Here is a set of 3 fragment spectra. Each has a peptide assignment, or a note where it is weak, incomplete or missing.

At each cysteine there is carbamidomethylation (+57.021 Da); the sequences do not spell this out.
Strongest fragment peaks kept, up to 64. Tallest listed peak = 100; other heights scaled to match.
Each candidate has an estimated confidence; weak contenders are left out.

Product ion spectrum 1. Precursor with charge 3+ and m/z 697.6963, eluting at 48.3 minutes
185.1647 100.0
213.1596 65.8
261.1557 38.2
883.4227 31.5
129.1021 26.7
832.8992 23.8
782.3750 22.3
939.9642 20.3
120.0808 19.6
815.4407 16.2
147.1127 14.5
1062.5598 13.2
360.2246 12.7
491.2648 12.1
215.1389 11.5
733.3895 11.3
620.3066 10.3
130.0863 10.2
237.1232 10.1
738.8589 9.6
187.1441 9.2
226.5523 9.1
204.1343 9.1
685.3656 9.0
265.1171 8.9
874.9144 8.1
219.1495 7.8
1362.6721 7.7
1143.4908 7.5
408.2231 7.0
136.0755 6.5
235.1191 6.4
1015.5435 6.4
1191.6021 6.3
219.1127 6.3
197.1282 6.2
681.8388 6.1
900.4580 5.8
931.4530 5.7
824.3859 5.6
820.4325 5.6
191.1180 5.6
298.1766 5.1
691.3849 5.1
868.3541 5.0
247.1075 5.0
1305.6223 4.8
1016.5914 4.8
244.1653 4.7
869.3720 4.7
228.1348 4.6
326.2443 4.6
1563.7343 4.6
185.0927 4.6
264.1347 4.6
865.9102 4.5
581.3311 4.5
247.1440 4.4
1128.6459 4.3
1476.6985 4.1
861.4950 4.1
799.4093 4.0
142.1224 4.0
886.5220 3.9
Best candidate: LVITTSNGNESNKLEMVGGK
Assignment confidence: 0.99
Next best: none found
Peaks accounted for:
y1: 147.1127
y2: 204.1343
y3: 261.1557
y4: 360.2246
y5: 491.2648
y6: 620.3066
y7: 733.3895
y10: 1062.5598
y11: 1191.6021
y13: 1362.6721
y13²⁺: 681.8388
y14: 1476.6985
y14²⁺: 738.8589
y15: 1563.7343
y15²⁺: 782.3750
y16²⁺: 832.8992
y17²⁺: 883.4227
y18²⁺: 939.9642
b2: 213.1596
b3: 326.2443
y1-H2O: 129.1021
y1-NH3: 130.0863
y16-NH3²⁺: 824.3859
y17-NH3²⁺: 874.9144
y18-NH3²⁺: 931.4530
a2: 185.1647
IT-CO internal: 187.1441
IT-H2O internal: 197.1282
IT internal: 215.1389

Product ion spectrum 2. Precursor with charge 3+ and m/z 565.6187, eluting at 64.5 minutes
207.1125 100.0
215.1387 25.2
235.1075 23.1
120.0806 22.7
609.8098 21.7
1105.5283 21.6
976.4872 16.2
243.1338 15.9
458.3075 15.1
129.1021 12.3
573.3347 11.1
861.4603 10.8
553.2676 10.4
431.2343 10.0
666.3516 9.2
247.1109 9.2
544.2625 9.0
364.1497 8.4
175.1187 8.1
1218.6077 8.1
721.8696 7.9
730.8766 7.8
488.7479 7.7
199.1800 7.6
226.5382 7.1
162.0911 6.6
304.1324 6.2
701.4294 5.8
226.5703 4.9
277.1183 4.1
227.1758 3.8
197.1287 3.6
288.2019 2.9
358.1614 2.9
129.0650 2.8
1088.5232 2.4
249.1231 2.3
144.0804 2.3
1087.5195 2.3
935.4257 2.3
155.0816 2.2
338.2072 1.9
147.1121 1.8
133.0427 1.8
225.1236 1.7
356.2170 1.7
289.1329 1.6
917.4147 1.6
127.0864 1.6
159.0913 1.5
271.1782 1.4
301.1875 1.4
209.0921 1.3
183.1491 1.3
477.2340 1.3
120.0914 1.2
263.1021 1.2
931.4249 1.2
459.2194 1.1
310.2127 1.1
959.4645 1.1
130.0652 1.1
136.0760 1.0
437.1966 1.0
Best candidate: SFEIIEDCKDGIIR
Assignment confidence: 0.99
Next best: none found
Peaks accounted for:
y1: 175.1187
y2: 288.2019
y4: 458.3075
y5: 573.3347
y6: 701.4294
y7: 861.4603
y7²⁺: 431.2343
y8: 976.4872
y8²⁺: 488.7479
y9: 1105.5283
y9²⁺: 553.2676
y10: 1218.6077
y10²⁺: 609.8098
y11²⁺: 666.3516
y12²⁺: 730.8766
b2: 235.1075
b3: 364.1497
b4: 477.2340
y2-NH3: 271.1782
y8-NH3: 959.4645
y9-H2O: 1087.5195
y9-H2O²⁺: 544.2625
y12-H2O²⁺: 721.8696
b4-H2O: 459.2194
a2: 207.1125
II-CO internal: 199.1800
EI-CO internal: 215.1387
EI-H2O internal: 225.1236
II internal: 227.1758
EI internal: 243.1338
FE-CO internal: 249.1231
FE internal: 277.1183
CK internal: 289.1329
EII-H2O internal: 338.2072
EII internal: 356.2170
IED internal: 358.1614
immonium F: 120.0806
immonium C(cam): 133.0427
y9-H2O+i: 1088.5232

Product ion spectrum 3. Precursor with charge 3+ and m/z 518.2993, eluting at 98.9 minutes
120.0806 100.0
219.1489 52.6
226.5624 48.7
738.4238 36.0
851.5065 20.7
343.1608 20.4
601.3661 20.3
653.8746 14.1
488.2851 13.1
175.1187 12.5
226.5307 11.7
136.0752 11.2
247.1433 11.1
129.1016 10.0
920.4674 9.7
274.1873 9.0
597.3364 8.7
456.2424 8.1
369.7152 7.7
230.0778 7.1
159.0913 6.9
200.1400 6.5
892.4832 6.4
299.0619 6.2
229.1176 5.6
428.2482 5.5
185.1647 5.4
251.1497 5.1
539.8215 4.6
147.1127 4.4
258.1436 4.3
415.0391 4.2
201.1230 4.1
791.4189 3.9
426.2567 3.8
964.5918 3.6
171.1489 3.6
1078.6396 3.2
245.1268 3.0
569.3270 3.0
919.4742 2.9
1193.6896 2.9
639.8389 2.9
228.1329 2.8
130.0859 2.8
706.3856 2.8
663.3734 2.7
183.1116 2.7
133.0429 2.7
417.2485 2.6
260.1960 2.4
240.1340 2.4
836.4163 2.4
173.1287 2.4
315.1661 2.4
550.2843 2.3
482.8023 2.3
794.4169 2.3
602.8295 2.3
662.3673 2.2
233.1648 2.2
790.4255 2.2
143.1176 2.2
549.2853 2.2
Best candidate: FVLDNLLHIALER
Assignment confidence: 0.50
Next best: FVLDNLLHLALER (0.50)
Peaks accounted for for the leading candidate:
y1: 175.1187
y3: 417.2485
y4: 488.2851
y5: 601.3661
y6: 738.4238
y6²⁺: 369.7152
y7: 851.5065
y7²⁺: 426.2567
y8: 964.5918
y8²⁺: 482.8023
y9: 1078.6396
y9²⁺: 539.8215
y10²⁺: 597.3364
y11²⁺: 653.8746
b2: 247.1433
a2: 219.1489
NL-CO internal: 200.1400
LD-CO internal: 201.1230
NL internal: 228.1329
LD internal: 229.1176
DN internal: 230.0778
LH internal: 251.1497
LDN internal: 343.1608
LDNL internal: 456.2424
immonium F: 120.0806

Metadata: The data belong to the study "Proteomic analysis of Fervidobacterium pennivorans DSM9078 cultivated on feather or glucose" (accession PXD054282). Origin (species): Fervidobacterium pennivorans DSM 9078. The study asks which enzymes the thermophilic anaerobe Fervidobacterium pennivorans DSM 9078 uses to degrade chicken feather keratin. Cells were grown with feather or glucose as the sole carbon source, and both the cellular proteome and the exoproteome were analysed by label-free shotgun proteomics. The sample: strain: DSM 9078; genome: CP003260. The protease used was trypsin. Note that the instrument was Orbitrap Exploris 480.